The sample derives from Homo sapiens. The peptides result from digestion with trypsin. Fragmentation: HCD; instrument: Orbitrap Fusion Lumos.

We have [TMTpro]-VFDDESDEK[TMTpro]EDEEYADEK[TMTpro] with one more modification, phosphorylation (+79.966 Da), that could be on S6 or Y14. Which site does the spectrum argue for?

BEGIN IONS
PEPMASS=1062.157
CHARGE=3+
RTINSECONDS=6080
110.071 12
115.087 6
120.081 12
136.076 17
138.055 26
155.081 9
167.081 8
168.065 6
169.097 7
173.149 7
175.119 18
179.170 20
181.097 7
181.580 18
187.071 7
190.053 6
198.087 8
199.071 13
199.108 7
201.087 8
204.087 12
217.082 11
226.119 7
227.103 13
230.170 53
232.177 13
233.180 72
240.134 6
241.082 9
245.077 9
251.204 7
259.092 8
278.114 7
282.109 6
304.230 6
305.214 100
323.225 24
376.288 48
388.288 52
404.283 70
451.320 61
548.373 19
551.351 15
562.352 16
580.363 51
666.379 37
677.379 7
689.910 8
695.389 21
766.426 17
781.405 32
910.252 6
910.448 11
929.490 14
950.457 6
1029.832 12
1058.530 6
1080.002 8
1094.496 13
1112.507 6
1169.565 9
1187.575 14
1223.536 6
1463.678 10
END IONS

Site: S6. Peptide: [TMTpro]-VFDDES[Phospho]DEK[TMTpro]EDEEYADEK[TMTpro]. Ion(s) y5 at 929.490, y6 at 1058.530 and y7 at 1187.575: match for S6, no match for Y14.

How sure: 99%
Fragment ions: 451.320 is y1 | 580.363 is y2 | 695.389 is y3 | 766.426 is y4 | 929.490 is y5 | 1058.530 is y6 | 1187.575 is y7 | 404.283 is b1 | 551.351 is b2 | 666.379 is b3 | 781.405 is b4 | 910.448 is b5 | 562.352 is y2-H2O | 677.379 is y3-H2O | 1169.565 is y7-H2O | 1094.496 is b7-H3PO4 | 1223.536 is b8-H3PO4 | 950.457 is b11-H3PO4 2+ | 376.288 is a1 | 187.071 is internal AD | 217.082 is internal DE-CO | 241.082 is internal EE-H2O | 245.077 is internal DE | 259.092 is internal EE | 120.081 is imm. F | 136.076 is imm. Y | 305.214 is intact tag